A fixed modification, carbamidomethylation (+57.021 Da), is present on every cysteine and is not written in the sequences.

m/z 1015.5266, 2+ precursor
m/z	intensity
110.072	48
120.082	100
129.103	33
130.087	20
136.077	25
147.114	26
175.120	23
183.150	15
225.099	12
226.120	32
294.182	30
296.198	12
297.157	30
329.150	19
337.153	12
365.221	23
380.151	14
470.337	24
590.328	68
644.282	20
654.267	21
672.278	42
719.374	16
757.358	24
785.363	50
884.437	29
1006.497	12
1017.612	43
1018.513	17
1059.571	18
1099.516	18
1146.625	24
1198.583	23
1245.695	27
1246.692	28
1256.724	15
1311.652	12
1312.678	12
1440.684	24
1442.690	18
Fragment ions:
m/z 147.114: y1+ +K
m/z 294.182: y2+ +F
m/z 365.221: y3+ +A
m/z 590.328: y5+ +PQ
m/z 719.374: y6+ +E
m/z 1059.571: y10+
m/z 1146.625: y11+ +S
m/z 1245.695: y12+ +V
m/z 672.278: b7+
m/z 785.363: b8+ +I
m/z 884.437: b9+ +V
m/z 1099.516: b12+ +SGA
m/z 1198.583: b13+ +V
m/z 1311.652: b14+ +I
m/z 1440.684: b15+ +E
m/z 129.103: y1-H2O+
m/z 130.087: y1-NH3+
m/z 654.267: b7-H2O+
m/z 644.282: a7+
m/z 1006.497: parent-H2O++
m/z 225.099: internal SH
m/z 226.120: internal PQ
m/z 297.157: internal PQA
m/z 110.072: Imm-H
m/z 120.082: Imm-F
m/z 1246.692: y12+ iso1
Top hit: AGDFGSHIVSGAVIEPQAFK - 99%
PTMs: none; Theoretical neutral mass: 2029.0269 Da; Error: +5.8 ppm; Intensity explained: 74%; Backbone bonds with an ion: 11 of 19; Residues whose order the peaks leave open: A1-H7, G11-A12, P16-Q17

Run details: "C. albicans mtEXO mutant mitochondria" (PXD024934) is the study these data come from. This sample is of Candida albicans origin. Conditions of this sample: material: isolated mitochondria; extract: FASP trypsin digest. Peptides were produced with trypsin as the protease. Data were collected with HCD fragmentation on LTQ Orbitrap Elite.